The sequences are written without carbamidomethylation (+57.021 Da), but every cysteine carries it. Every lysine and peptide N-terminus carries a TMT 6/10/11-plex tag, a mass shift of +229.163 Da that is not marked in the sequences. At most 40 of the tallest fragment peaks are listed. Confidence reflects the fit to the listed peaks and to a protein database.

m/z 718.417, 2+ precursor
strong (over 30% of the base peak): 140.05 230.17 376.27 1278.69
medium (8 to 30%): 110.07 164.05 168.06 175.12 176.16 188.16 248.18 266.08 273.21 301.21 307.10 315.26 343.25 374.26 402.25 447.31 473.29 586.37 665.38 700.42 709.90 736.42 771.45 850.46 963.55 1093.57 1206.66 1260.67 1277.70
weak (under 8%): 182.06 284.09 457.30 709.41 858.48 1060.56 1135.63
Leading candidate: ATAINASMAK
Assignment confidence: 0.99
Competing matches: n/a
Mods: only the fixed ones | Formula: C56[13C]8H112N14[15N]2O18S | Calculated monoisotopic mass: 1434.8270 Da | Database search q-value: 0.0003 | Source protein: Rap-GAP domain-containing protein (NEMVEDRAFT_v1g173914, A7SSP3) | Residues: 890-899 | Protein's organism: Nematostella vectensis | Precursor neutral mass: 1434.819 Da | Order not shown by the fragments: none
Matched peaks:
230.17 → intact tag
273.21 → a1
301.21 → b1
374.26 → a2
376.27 → y1
402.25 → b2
447.31 → y2
473.29 → b3
586.37 → b4
665.38 → y4
700.42 → b5
709.41 → precursor-H2O(2+)
709.90 → precursor-NH3(2+)
736.42 → y5
771.45 → b6
850.46 → y6
858.48 → b7
963.55 → y7
1060.56 → b9
1135.63 → y9

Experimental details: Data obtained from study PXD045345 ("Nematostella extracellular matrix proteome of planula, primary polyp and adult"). Source organism: Nematostella vectensis. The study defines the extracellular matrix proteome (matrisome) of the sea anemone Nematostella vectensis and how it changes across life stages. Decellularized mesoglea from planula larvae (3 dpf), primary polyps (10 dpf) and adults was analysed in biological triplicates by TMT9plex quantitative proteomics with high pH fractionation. Sample details: material: decellularized mesoglea (extracellular matrix). The sample was digested using trypsin. Instrument of acquisition: Q Exactive.